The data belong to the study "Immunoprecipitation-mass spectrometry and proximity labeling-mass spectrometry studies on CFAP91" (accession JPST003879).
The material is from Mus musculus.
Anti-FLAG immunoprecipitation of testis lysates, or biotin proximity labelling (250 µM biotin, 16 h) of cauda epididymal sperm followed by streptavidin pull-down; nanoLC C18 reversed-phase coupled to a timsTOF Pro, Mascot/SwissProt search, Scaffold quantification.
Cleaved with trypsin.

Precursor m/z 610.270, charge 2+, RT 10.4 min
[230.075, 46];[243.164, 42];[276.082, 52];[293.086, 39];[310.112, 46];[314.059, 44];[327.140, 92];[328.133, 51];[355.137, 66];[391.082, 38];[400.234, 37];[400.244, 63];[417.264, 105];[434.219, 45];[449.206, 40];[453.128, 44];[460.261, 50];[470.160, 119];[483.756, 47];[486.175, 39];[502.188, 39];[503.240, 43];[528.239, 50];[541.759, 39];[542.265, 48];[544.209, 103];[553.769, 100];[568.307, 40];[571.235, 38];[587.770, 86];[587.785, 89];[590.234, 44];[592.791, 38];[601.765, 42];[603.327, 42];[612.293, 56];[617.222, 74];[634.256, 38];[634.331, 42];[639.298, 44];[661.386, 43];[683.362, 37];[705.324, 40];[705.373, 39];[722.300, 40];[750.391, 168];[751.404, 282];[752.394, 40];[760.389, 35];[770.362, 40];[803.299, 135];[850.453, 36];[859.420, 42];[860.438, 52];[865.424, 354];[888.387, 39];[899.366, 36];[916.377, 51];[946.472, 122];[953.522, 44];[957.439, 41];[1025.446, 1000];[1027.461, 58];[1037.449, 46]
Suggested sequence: [+57.0215]-HC[+57.0215]DFWLER - 0.55; or H[+57.0215]C[+57.0215]DFWLER - 0.35
Measured neutral mass: 1218.525 Da
Peak labels, taking the likeliest candidate:
[230.075, 46] (unknown);[243.164, 42] (unknown);[276.082, 52] (unknown);[293.086, 39] (unknown);[310.112, 46] (unknown);[314.059, 44] (unknown);[327.140, 92] (unknown);[328.133, 51] (unknown);[355.137, 66] (unknown);[391.082, 38] (unknown);[400.234, 37] (unknown);[400.244, 63] (unknown);[417.264, 105] (unknown);[434.219, 45] (unknown);[449.206, 40] (unknown);[453.128, 44] (unknown);[460.261, 50] (unknown);[470.160, 119] (unknown);[483.756, 47] (unknown);[486.175, 39] (unknown);[502.188, 39] (unknown);[503.240, 43] (unknown);[528.239, 50] (unknown);[541.759, 39] (unknown);[542.265, 48] (unknown);[544.209, 103] (unknown);[553.769, 100] (unknown);[568.307, 40] (unknown);[571.235, 38] (unknown);[587.770, 86] (unknown);[587.785, 89] (unknown);[590.234, 44] (unknown);[592.791, 38] (unknown);[601.765, 42] (precursor-NH3++);[603.327, 42] (y_4);[612.293, 56] (unknown);[617.222, 74] (b_4);[634.256, 38] (unknown);[634.331, 42] (unknown);[639.298, 44] (unknown);[661.386, 43] (unknown);[683.362, 37] (unknown);[705.324, 40] (unknown);[705.373, 39] (unknown);[722.300, 40] (unknown);[750.391, 168] (y_5);[751.404, 282] (unknown);[752.394, 40] (unknown);[760.389, 35] (unknown);[770.362, 40] (unknown);[803.299, 135] (b_5);[850.453, 36] (unknown);[859.420, 42] (unknown);[860.438, 52] (unknown);[865.424, 354] (y_6);[888.387, 39] (a_6);[899.366, 36] (unknown);[916.377, 51] (b_6);[946.472, 122] (unknown);[953.522, 44] (unknown);[957.439, 41] (unknown);[1025.446, 1000] (y_7);[1027.461, 58] (unknown);[1037.449, 46] (unknown)